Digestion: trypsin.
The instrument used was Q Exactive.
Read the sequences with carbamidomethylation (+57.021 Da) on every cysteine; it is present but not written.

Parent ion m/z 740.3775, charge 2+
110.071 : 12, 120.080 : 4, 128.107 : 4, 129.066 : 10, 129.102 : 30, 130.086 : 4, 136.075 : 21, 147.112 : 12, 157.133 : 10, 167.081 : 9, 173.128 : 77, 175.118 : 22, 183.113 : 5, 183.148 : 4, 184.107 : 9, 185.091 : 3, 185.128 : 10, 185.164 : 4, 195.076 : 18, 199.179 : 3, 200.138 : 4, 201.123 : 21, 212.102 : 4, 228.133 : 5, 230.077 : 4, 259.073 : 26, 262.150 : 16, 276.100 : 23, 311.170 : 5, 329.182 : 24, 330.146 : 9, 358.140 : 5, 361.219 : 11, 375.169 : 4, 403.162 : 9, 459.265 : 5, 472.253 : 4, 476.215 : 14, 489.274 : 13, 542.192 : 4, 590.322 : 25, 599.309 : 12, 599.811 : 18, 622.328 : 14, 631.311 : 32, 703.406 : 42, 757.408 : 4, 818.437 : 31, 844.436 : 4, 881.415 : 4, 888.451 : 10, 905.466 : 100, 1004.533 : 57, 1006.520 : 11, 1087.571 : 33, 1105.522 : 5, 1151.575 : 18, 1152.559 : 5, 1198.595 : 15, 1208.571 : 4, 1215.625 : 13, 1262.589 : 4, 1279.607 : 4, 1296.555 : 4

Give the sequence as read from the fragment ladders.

In neutral form, the 2+ precursor at m/z 740.3775 has a mass of 1478.740 Da.

For the y series, read from the C-terminus and start from water plus a proton (19.018):
y1 175.118: +156.100 = R
y2 262.150: +87.032 = S
y3 361.219: +99.069 = V
y4 489.274: +128.055 = Q
y5 590.322: +101.048 = T
y6 703.406: +113.084 = L/I
y7 818.437: +115.031 = D
y8 905.466: +87.029 = S
y9 1004.533: +99.067 = V
y10 1151.575: +147.042 = M(+15.99)
Last y -> MH+ (whole peptide): 328.17 = a gap, not read here

We read the b series from the N-terminus, starting from a proton (1.007):
b2 201.123: +200.116 = possibly L/I + S, or T + V (order not shown)
b3 329.182: +128.059 = Q
b4 476.215: +147.033 = M(+15.99)

Reading, N- to C-terminus: [200.116 Da]QM(ox)VSDLTQVSR (unresolved stretches are given as masses). Each L may be isoleucine.

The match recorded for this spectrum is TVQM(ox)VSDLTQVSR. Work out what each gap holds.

TV weighs 200.116, for the gap of 200.116.
Calculated mass 1478.740 Da; observed 1478.740 Da.

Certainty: near certain
Labelled peaks:
* 173.128 = a2
* 175.118 = y1
* 183.113 = b2-H2O
* 200.138 = internal VQ-CO
* 201.123 = b2
* 228.133 = internal VQ
* 262.150 = y2
* 276.100 = internal QM(ox)
* 311.170 = b3-H2O
* 329.182 = b3
* 361.219 = y3
* 375.169 = internal VQM(ox)
* 472.253 = y4-NH3
* 476.215 = b4
* 489.274 = y4
* 590.322 = y5
* 631.311 = y11-H2O²⁺
* 703.406 = y6
* 818.437 = y7
* 888.451 = y8-NH3
* 905.466 = y8
* 1004.533 = y9
* 1087.571 = y10-CH4SO
* 1151.575 = y10
* 1215.625 = y11-CH4SO
* 1262.589 = y11-NH3